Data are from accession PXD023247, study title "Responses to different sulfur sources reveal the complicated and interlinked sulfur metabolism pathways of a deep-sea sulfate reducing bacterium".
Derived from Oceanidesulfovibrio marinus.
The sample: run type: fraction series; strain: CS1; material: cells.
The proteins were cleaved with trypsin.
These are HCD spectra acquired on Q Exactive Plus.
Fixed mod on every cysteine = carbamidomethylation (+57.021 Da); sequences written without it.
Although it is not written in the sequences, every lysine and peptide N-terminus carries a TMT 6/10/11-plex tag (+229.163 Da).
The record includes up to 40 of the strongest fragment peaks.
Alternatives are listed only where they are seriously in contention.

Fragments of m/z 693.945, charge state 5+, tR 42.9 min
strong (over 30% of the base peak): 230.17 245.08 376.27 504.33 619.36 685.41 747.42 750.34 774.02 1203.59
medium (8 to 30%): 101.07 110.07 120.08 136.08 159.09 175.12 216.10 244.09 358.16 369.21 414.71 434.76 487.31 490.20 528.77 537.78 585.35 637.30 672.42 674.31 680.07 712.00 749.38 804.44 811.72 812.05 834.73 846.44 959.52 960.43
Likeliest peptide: M(ox)EPLRDDMWAYHTELDALSQAGADQK
Assignment confidence: medium, 65%
Not ruled out: MEPLRDDM(ox)WAYHTELDALSQAGADQK [very low, 25%]
The peaks do not settle the modification site.
Precursor neutral mass: 3464.689 Da
Labelled peaks (best match):
  376.27 y1 +K
  504.33 y2 +Q
  619.36 y3 +D
  747.42 y5 +GA
  674.31 b14^3
  712.00 b15^3 +L
  750.34 b16^3 +D
  774.02 b17^3 +A
  811.72 b18^3 +L
  487.31 y2-NH3
  216.10 int. SQ
  244.09 int. DQ
  358.16 int. ELD
  101.07 imm Q
  110.07 imm H
  136.08 imm Y
  159.09 imm W
  230.17 tag ion
  812.05 b18^3 isotope